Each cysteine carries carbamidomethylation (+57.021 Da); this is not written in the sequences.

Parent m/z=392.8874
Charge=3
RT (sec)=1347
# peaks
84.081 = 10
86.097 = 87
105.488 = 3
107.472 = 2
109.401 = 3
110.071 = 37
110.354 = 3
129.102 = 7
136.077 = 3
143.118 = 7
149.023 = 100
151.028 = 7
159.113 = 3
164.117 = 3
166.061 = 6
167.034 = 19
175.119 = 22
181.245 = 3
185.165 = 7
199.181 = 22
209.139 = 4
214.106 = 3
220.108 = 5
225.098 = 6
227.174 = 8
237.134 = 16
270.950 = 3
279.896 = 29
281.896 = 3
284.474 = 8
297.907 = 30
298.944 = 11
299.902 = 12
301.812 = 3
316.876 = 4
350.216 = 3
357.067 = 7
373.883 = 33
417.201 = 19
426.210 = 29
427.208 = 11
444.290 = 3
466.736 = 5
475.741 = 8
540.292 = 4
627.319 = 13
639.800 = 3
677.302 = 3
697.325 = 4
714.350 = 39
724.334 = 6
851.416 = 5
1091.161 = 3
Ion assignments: imm L/I (86.097) | imm H (110.071) | y(1) (175.119) | a(2) (199.181) | internal VH-CO (209.139) | y(3)(2+) (214.106) | internal HS (225.098) | b(2) (227.174) | internal VH (237.134) | y(7)(3+) (284.474) | internal LVH (350.216) | y(7)-H2O(2+) (417.201) | y(7)(2+) (426.210) | y(3) (427.208) | y(8)-H2O(2+) (466.736) | y(8)(2+) (475.741) | y(4) (540.292) | y(5) (627.319) | y(6)-NH3 (697.325) | y(6) (714.350) | y(7) (851.416)
Candidates, best first:
  ILVHSSIHDR | 0.99
Mods: none
Formula: C51H85N17O15
Theoretical neutral mass: 1175.6411 Da
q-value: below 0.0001
Observed mass: 1175.640 Da

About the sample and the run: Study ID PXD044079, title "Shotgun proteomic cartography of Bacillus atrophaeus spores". The sample analysed here came from Bacillus atrophaeus ATCC 9372. Conditions of this sample: strain: ATCC 9372; material: spores; extract: SDS-PAGE single band, trypsin digest. Cleaved with trypsin. Mass spectrometer: Q Exactive HF.